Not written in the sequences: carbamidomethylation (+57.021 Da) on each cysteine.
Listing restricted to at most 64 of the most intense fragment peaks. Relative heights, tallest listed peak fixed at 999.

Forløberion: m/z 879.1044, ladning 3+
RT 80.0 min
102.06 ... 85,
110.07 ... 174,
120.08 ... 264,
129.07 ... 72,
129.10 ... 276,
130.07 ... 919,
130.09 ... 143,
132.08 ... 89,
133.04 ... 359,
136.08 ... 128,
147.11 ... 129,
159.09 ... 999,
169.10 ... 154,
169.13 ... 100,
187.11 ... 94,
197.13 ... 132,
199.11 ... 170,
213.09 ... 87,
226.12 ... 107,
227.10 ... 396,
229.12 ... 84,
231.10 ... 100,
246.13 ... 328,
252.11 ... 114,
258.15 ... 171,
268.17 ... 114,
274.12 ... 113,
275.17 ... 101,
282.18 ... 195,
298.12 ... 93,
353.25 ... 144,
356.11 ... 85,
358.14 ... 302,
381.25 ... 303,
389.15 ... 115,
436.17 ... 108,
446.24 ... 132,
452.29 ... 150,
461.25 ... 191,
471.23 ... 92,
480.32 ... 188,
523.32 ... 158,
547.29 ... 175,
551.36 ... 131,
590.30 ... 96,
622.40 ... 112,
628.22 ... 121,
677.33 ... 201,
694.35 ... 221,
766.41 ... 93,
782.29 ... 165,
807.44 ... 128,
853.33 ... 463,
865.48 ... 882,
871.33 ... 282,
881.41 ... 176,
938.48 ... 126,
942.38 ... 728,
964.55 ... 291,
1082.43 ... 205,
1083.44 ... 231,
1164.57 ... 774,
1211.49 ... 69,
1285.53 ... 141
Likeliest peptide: VPALVAAGADVLCIDSSDGFSEWQK [90%]
Modifications: only the fixed ones | Mass error: +10.5 ppm | Bond coverage: 15 of 24 | Protein match: Inosine-5'-monophosphate dehydrogenase (HMPREF9195_00838, A0AA87TFB7) | Protein positions: 247-271
Assigned peaks:
102.06  imm. E
120.08  imm. F
129.10  y1-H2O
130.09  y1-NH3
133.04  imm. C(cam)
147.11  y1
159.09  imm. W
169.13  a2
197.13  b2
258.15  y2-NH3
268.17  b3
275.17  y2
282.18  int PAL
353.25  a4
381.25  b4
389.15  int CID
452.29  int PALVA
461.25  y3
480.32  b5
523.32  int PALVAA
551.36  b6
590.30  y4
622.40  b7
677.33  y5
865.48  b10
881.41  y7
964.55  b11
1285.53  y11

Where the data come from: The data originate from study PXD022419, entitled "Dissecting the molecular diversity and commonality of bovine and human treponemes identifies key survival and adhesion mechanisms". Enzyme: trypsin. The instrument in this experiment was Q Exactive.